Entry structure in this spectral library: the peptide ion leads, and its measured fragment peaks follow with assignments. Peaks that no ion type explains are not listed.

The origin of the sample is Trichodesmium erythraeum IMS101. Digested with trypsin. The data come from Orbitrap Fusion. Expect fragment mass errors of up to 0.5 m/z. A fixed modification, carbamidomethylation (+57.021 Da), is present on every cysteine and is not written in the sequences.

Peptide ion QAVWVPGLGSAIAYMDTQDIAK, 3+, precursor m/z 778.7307
136.0	573	Y immonium
299.1	427	b3+
446.2	523	y4+
485.2	682	b4+
566.2	356	b5-H2O+
584.3	914	b5+
675.3	601	y6+
738.3	380	b7+
790.3	999	y7+
851.3	427	b8+
921.3	681	y8+
922.3	515	y8+ isotope
1084.4	779	y9+
1155.5	768	y10+
P(correct): 0.99